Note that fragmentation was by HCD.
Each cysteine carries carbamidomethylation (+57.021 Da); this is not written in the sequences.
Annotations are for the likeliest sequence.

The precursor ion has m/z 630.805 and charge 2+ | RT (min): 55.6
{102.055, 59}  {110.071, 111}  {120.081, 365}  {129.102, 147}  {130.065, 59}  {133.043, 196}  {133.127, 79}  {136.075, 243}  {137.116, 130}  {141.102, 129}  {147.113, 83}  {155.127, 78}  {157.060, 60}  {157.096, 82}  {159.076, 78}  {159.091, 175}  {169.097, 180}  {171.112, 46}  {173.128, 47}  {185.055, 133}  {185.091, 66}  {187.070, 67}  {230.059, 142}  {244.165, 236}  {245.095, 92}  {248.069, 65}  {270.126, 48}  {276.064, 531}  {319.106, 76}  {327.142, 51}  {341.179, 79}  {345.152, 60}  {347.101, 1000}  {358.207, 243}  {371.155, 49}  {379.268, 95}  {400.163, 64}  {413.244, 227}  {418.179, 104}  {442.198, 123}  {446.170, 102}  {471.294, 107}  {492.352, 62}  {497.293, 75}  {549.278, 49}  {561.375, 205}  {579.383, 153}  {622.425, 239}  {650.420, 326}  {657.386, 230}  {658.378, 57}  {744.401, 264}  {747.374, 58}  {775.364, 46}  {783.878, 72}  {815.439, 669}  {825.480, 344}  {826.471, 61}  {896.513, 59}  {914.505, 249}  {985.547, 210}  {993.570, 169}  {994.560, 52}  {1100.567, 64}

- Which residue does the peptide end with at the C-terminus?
  Lysine, symbol K.

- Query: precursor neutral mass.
  Subtract 1.00728 from the m/z and multiply the result by 2: 1259.595 Da.

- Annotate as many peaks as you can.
  y1 +K at 147.113 | y2 +P at 244.165 | y3 +N at 358.207 | y4 +I at 471.294 | y6 +SW at 744.401 | y7 +A at 815.439 | y8 +V at 914.505 | y9 +A at 985.547 | y10 +D at 1100.567 | b2 +CD at 276.064 | b3 +A at 347.101 | b4 +V at 446.170 | y1-H2O at 129.102 | y3-NH3 at 341.179 | a1 at 133.043 | a2 at 248.069 | a3 at 319.106 | AS internal at 159.076 | AV internal at 171.112 | DA internal at 187.070 | ASW-H2O internal at 327.142 | ASW internal at 345.152 | imm(W) at 159.091

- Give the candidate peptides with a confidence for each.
  CDAVASWINPK
Confidence: very high

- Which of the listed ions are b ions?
  b2, b3 and b4.

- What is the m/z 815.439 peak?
  The m/z 815.439 peak is y7, meaning the last 7 residues (ASWINPK), charge 1+.

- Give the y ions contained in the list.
  y1, y2, y3, y4, y6, y7, y8, y9 and y10.